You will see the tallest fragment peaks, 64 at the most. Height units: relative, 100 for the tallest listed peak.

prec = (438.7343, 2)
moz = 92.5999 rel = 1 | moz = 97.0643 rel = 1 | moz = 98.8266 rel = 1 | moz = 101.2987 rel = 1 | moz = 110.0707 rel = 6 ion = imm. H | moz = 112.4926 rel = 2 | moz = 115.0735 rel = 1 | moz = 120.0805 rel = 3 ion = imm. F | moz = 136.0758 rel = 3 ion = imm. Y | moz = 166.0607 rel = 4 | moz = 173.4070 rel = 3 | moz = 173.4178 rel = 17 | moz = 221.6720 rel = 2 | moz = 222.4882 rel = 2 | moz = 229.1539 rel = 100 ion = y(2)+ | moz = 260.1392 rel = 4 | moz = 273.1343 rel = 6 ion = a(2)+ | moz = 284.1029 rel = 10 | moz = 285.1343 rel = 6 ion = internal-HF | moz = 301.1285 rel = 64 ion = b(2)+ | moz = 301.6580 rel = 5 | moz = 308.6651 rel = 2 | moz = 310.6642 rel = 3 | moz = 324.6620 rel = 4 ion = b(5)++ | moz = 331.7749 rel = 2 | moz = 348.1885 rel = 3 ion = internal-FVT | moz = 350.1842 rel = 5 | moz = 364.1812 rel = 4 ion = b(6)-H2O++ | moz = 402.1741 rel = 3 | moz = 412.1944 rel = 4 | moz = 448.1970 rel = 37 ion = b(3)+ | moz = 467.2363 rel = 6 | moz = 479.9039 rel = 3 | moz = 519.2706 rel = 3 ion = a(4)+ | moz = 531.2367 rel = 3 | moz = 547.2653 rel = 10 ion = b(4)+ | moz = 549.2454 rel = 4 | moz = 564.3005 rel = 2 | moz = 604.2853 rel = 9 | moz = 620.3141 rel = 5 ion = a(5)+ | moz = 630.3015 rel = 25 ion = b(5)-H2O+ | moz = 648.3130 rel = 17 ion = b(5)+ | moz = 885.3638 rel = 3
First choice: YHFVTPL (favoured)
Measured neutral mass: 875.454 Da

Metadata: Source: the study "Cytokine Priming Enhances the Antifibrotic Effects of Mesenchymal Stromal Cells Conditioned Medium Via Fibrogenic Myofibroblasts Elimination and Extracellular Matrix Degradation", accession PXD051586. The sample was sourced from Homo sapiens. Experimental condition: strain: adipose-derived mesenchymal stromal cells; material: conditioned medium; treatment: none (resting); extract: proteins retained on 3 kDa filter. The protease used was trypsin. MS used: Orbitrap Fusion.